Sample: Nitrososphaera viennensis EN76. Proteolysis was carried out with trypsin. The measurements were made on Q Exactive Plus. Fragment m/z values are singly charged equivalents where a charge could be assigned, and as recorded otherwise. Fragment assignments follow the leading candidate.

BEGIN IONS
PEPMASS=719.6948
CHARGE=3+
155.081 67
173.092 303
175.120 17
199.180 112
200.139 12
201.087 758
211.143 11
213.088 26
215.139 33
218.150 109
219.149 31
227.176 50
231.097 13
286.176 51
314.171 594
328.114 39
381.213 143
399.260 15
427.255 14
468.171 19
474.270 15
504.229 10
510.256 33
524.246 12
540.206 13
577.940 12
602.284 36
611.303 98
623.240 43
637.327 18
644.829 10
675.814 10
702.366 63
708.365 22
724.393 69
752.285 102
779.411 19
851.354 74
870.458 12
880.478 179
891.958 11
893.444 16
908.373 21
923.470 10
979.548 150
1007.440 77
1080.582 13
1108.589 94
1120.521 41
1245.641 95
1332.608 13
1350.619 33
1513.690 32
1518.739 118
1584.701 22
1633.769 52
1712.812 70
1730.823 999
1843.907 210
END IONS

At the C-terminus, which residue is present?
The residue is lysine (K).

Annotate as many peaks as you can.
218.150 y2 | 381.213 y3 | 510.256 y4 | 611.303 y5 | 724.393 y6 | 880.478 y8 | 979.548 y9 | 1108.589 y10 | 1245.641 y11 | 702.366 y13++ | 1518.739 y14 | 1633.769 y15 | 1730.823 y16 | 1843.907 y17 | 201.087 b2 | 314.171 b3 | 427.255 b4 | 200.139 y2-H2O | 1712.812 y16-H2O | 173.092 a2 | 286.176 a3 | 399.260 a4 | 199.180 internal-IL-CO | 211.143 internal-LP | 213.088 internal-PD | 215.139 internal-IT | 227.176 internal-IL | 231.097 internal-TE | 328.114 internal-PDD | 623.240 internal-PDDGTH

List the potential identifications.
* AEILPDDGTHEVGVITEYAK | almost certain, 99%

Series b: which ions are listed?
b2, b3 and b4.

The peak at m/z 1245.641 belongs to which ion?
m/z 1245.641 is due to y11, that is, the last 11 residues (HEVGVITEYAK), charge 1+.

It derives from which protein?
Putative universal stress family protein (NVIE_014840, A0A060HKA6), residues 98 to 117.

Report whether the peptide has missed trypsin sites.
None present.